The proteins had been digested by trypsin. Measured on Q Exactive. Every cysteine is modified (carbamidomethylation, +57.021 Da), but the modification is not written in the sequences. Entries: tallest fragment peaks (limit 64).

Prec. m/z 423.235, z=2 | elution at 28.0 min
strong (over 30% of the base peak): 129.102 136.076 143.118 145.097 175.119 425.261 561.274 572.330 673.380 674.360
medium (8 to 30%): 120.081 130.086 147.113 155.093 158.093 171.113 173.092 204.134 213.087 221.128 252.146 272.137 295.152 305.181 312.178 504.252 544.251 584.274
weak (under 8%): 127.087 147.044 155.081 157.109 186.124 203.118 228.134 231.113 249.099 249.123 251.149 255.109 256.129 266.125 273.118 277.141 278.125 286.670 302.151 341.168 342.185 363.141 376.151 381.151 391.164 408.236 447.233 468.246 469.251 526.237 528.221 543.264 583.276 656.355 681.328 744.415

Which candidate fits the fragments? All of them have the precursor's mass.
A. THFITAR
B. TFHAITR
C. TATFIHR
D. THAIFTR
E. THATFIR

C fits best.

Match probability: 99%
Matched peaks:
120.081 immonium F
145.097 a2
155.081 b2-H2O
157.109 y1-H2O
158.093 y1-NH3
173.092 b2
175.119 y1
256.129 b3-H2O
286.670 y4^2
295.152 y2-NH3
312.178 y2
408.236 y3-NH3
425.261 y3
572.330 y4
656.355 y5-NH3
673.380 y5
744.415 y6
Apparently also in the isolation window: YPDYTGK, charge 2, m/z 422.20; its peaks: y1 147.113, y2 204.134, y3 305.181, b3 376.151, y4 468.246, y5 583.276